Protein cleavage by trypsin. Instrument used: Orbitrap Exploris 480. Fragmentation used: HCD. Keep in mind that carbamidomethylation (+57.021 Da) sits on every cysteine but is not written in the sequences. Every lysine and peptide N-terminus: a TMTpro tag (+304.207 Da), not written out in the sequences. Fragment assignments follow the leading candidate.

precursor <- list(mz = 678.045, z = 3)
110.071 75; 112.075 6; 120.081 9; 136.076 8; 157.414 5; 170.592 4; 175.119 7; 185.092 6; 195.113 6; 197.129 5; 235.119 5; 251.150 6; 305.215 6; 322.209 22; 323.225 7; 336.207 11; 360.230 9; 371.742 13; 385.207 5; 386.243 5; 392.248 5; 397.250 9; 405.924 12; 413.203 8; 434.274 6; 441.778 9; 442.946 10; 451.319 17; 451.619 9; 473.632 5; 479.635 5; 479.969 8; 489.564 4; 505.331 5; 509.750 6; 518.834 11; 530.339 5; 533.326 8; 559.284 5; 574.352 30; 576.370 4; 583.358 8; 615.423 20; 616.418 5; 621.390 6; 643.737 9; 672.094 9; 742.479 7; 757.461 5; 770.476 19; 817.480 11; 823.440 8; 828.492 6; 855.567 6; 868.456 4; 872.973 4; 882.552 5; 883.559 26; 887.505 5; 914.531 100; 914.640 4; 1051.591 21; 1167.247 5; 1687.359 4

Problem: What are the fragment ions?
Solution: 175.12: y1, 615.42: y5, 817.48: y7, 914.53: y8, 1051.59: y9, 392.25: b1, 505.33: b2, 868.46: b5, 574.35: b3-98, 770.48: b5-98, 883.56: b6-98, 185.09: int. PS, 197.13: int. PV, 235.12: int. HP, 251.15: int. LH, 413.20: int. PSDL, 110.07: immonium H, 305.22: tag ion

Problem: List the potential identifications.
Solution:
1. SLS[Phospho]PVLHPSDLILTR - 0.99

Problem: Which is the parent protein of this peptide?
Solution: GPN-loop GTPase 1 (GPN1, Q9HCN4), residues 312 to 326.